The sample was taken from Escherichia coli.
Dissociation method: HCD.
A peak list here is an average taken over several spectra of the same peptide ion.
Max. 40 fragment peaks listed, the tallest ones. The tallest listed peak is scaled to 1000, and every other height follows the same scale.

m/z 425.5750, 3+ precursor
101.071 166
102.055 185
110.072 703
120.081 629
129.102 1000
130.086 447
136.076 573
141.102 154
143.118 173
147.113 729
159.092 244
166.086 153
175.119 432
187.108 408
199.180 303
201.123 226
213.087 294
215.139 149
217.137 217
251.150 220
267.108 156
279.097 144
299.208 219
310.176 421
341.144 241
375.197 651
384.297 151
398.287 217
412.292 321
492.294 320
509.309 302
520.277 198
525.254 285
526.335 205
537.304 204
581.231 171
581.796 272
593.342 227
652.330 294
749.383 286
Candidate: KLGLNPDQVYK - secure
Theoretical neutral mass: 1273.7030 Da
Explained intensity: 52%
Backbone bonds with an ion: 7 of 10
Fragment assignments:
129.102 → y1-18
147.113 → y1
375.197 → y6(2+)
136.076 → immonium Y
130.086 → y1-17
310.176 → y2
412.292 → b4
509.309 → b5-17
652.330 → y5
749.383 → y6
341.144 → internal PDQ
299.208 → b3
526.335 → b5
537.304 → y4
520.277 → y4-17
101.071 → immonium Q
141.102 → b3-18(2+)
384.297 → a4